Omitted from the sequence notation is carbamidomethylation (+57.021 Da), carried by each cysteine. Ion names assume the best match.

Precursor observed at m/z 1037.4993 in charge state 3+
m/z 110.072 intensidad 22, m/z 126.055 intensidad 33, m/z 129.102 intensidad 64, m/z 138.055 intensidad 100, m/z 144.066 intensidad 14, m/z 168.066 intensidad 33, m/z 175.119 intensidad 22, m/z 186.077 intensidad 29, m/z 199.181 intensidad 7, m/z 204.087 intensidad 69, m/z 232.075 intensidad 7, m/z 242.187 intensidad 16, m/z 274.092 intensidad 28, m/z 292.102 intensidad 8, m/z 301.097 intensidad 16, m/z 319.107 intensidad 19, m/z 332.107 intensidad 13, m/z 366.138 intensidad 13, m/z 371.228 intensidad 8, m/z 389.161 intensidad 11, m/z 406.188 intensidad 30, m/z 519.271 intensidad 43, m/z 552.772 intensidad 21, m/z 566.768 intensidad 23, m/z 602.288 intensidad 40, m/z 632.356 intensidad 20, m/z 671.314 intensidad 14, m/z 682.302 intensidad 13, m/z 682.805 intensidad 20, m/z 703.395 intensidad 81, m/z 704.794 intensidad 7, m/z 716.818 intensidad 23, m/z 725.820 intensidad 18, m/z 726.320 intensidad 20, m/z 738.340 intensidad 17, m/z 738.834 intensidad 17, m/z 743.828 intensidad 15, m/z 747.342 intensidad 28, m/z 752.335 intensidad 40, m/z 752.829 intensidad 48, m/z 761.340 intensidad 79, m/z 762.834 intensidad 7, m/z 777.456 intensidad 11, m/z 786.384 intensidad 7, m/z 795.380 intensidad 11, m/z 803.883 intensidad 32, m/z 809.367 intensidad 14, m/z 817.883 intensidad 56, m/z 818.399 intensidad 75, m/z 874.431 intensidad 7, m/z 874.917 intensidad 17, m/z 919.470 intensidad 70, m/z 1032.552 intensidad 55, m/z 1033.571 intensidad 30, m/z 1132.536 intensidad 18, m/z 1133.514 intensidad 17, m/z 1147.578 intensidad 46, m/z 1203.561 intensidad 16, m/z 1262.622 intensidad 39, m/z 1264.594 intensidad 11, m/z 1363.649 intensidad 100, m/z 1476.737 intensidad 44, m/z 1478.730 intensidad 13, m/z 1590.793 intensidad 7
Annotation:
110.072  imm H
175.119  y(1)
232.075  int(AC)
242.187  b(2)
301.097  int(ACS-18)
319.107  int(ACS)
332.107  int(TDD)
371.228  b(3)
389.161  y(3)-17
406.188  y(3)
519.271  y(4)
566.768  b(9)^2
602.288  b(10)^2
632.356  y(5)
682.302  b(11)^2
682.805  b(11)^2 M+1
703.395  y(6)
716.818  b(12)-18^2
725.820  b(12)^2
726.320  b(12)^2 M+1
752.335  b(13)-18^2
752.829  b(13)-17^2
761.340  b(13)^2
809.367  b(14)-17^2
817.883  b(14)^2
874.431  b(15)^2
919.470  y(8)
1032.552  y(9)
1132.536  b(9)
1147.578  y(10)
1203.561  b(10)
1262.622  y(11)
1363.649  y(12)
1476.737  y(13)
Peptide candidates:
- LKENNHCHVACSALITDDLTDAIICAR (99%)
Formula: C128H212N40O44S3; Monoisotopic mass: 3109.4743 Da; Protein: Lysozyme-like protein 1 (LYZL1, Q6UWQ5); Residues: 88-114; Organism: Homo sapiens; Residues whose order the peaks leave open: L1-K2, N4-V9, T20-D21, C25-A26

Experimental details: The sample was prepared from Homo sapiens. Conditions of this sample: material: ejaculated spermatozoa. The sample was digested using trypsin. Precursors were fragmented using HCD.